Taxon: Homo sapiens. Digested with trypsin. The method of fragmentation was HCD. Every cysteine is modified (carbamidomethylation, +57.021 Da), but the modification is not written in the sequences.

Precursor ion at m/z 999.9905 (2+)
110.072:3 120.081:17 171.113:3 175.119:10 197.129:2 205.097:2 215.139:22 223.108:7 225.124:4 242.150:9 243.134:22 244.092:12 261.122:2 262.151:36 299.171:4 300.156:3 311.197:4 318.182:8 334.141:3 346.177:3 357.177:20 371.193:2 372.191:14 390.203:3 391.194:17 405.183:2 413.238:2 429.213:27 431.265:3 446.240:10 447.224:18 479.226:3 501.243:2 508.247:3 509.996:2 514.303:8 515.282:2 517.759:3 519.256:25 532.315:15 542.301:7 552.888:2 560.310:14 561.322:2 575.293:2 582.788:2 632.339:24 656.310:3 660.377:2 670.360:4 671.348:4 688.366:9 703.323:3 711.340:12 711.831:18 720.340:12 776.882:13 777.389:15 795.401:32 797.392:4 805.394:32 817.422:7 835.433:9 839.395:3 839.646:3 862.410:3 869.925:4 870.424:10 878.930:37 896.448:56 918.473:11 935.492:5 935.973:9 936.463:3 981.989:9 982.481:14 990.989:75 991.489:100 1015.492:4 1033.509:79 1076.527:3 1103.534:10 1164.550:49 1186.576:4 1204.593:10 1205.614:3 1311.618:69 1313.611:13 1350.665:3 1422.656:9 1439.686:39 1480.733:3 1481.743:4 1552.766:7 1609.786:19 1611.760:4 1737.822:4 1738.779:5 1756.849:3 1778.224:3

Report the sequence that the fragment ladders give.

The 2+ precursor at m/z 999.9905 corresponds to a neutral mass of 1997.966 Da.

Starting from water plus a proton (19.018), the y series reads from the C-terminus:
y1 175.119: +156.101 = R
y2 262.151: +87.032 = S
y3 391.194: +129.043 = E
y4 519.256: +128.062 = Q
y5 632.339: +113.083 = L/I
y6 795.401: +163.062 = Y
y7 896.448: +101.047 = T
y8 1033.509: +137.061 = H
y9 1164.550: +131.041 = M
y10 1311.618: +147.068 = F
y11 1439.686: +128.068 = Q
y12 1552.766: +113.080 = L/I
y13 1609.786: +57.020 = G
y14 1756.849: +147.063 = F
Gap between the last y ion and the whole peptide (MH+): 242.12 = perhaps E + L/I, or K + N (order unknown)

The b ions, taken from the N-terminus, build up from a proton (1.007):
b2 243.134: +242.127 = perhaps E + L/I, or K + N (order unknown)
b3 390.203: +147.069 = F
b4 447.224: +57.021 = G
b5 560.310: +113.086 = L/I
b6 688.366: +128.056 = Q
b7 835.433: +147.067 = F
b9 1103.534: +268.101 = perhaps H + M (order unknown)
b10 1204.593: +101.059 = T
b12 1480.733: +276.140 = perhaps L/I + Y (order unknown)
b14 1737.822: +257.089 = perhaps C(+57.02) + P, or E + Q (order unknown)
From the final b ion to the full peptide (MH+, water subtracted): 243.14 = perhaps D + K, or R + S (order unknown)

What the steps support is [242.127 Da]FGLQFMHTYLQESR; they leave the rest open. Each L may be isoleucine.

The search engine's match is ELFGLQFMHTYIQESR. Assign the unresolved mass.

EL weighs 242.127, for the gap of 242.127.
Total: 1997.967 Da calculated, 1997.966 Da from the precursor.

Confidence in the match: confident, 99%
Identified fragments: 110.072 immonium H, 120.081 immonium F, 171.113 int. GL, 175.119 y1, 205.097 int. FG, 215.139 a2, 225.124 b2-H2O, 242.150 int. LQ, 243.134 b2, 262.151 y2, 299.171 int. GLQ, 318.182 int. LFG, 371.193 int. IQE, 372.191 b3-H2O, 390.203 b3, 391.194 y3, 429.213 b4-H2O, 431.265 int. LFGL, 446.240 int. FGLQ, 447.224 b4, 501.243 y4-H2O, 508.247 y8-H2O^2, 519.256 y4, 532.315 a5, 542.301 b5-H2O, 560.310 b5, 632.339 y5, 656.310 y10^2, 660.377 a6, 670.360 b6-H2O, 671.348 b6-NH3, 688.366 b6, 711.340 y11-H2O^2, 711.831 y11-NH3^2, 720.340 y11^2, 776.882 y12^2, 777.389 y6-H2O, 795.401 y6, 805.394 y13^2, 817.422 b7-H2O, 835.433 b7, 869.925 y14-H2O^2, 870.424 y14-NH3^2, 878.930 y14^2, 896.448 y7, 990.989 prec-H2O^2, 991.489 prec-NH3^2, 1015.492 y8-H2O, 1033.509 y8, 1103.534 b9, 1164.550 y9, 1186.576 b10-H2O, 1204.593 b10, 1311.618 y10, 1422.656 y11-NH3, 1439.686 y11, 1480.733 b12, 1481.743 b12+i, 1552.766 y12, 1609.786 y13, 1737.822 b14, 1756.849 y14